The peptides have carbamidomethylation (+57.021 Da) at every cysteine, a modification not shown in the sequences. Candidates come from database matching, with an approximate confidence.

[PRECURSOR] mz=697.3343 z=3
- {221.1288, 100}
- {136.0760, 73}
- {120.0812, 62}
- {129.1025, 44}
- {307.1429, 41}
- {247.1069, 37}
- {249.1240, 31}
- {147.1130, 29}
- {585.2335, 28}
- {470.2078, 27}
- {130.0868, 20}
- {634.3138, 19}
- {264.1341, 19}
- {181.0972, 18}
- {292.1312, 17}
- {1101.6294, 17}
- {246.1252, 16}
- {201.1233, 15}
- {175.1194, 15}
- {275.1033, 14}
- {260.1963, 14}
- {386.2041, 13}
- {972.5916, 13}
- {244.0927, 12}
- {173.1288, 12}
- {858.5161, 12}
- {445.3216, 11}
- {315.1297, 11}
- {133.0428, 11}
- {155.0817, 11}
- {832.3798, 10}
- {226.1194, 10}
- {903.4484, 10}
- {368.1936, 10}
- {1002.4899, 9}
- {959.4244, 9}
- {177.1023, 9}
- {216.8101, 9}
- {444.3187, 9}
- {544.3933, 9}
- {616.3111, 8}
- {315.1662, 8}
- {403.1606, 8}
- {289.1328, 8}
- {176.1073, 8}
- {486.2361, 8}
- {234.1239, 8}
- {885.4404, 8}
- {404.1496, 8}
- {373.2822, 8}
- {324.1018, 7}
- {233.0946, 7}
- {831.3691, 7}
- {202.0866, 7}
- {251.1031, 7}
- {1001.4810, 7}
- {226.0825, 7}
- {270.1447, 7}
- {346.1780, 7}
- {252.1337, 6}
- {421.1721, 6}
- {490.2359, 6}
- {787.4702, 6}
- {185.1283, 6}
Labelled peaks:
| m/z | ion |
|---|---|
| 147.1130 | y1 +K |
| 307.1429 | y2 +C |
| 470.2078 | y3 +Y |
| 585.2335 | y4 +D |
| 959.4244 | y7 +NFL |
| 249.1240 | b2 +TF |
| 634.3138 | b6 |
| 903.4484 | b9 +PAT |
| 129.1025 | y1-H2O |
| 130.0868 | y1-NH3 |
| 289.1328 | y2-H2O |
| 616.3111 | b6-H2O |
| 885.4404 | b9-H2O |
| 221.1288 | a2 |
| 173.1288 | TV-CO internal |
| 201.1233 | TV internal |
| 226.0825 | EN-H2O internal |
| 244.0927 | EN internal |
| 252.1337 | PAT-H2O internal |
| 270.1447 | PAT internal |
| 315.1662 | ADK internal |
| 324.1018 | YC internal |
| 386.2041 | ADKA internal |
| 120.0812 | imm(F) |
| 133.0428 | imm(C(cam)) |
| 136.0760 | imm(Y) |
Interpretation: TFADKAPATVENFLDYCK 90%
Chemical formula: C94H140N22O30S
Calculated monoisotopic mass: 2088.9826 Da
Mass error: -0.8 ppm
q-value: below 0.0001
Neutral mass: 2088.981 Da

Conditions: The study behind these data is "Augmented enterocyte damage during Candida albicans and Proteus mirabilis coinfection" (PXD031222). The study covers Candida albicans and Proteus mirabilis HI4320. Digestion: trypsin. Acquisition was done on Q Exactive HF.